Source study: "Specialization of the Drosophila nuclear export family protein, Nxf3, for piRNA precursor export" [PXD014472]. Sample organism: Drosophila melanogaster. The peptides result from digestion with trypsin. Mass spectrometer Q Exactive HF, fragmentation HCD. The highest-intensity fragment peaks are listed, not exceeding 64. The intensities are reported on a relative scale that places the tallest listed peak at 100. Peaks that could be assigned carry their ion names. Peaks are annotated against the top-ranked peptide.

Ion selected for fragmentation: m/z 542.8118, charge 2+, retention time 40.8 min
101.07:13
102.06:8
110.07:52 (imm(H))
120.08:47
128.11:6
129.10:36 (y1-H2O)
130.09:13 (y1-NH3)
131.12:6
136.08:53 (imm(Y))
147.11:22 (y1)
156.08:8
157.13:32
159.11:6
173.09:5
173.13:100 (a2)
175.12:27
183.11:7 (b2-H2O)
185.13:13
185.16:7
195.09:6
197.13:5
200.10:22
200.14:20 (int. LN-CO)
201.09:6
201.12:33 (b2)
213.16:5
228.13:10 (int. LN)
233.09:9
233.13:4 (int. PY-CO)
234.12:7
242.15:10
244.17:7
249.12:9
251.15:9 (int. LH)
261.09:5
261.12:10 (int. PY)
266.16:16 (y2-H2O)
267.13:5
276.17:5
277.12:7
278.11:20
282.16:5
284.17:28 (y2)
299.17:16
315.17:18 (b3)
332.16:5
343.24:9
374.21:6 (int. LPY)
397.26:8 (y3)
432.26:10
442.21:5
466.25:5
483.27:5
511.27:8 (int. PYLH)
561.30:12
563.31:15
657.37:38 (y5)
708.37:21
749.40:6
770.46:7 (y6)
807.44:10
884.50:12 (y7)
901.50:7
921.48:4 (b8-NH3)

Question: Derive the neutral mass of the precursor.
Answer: 1083.609 Da, found by subtracting 1.00728 from the m/z and multiplying the difference by 2.

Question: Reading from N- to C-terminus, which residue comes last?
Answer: K = lysine.

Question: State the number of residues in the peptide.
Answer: 9 residues in total.

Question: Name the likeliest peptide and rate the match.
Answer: SLNLPYLHK [99%]

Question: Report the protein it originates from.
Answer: Prohibitin (Phb2, A8DYI6), residues 115 to 123.

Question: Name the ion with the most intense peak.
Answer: The peak at m/z 173.13 is the ion a2, which here means the first 2 residues (SL), charge 1+, minus CO.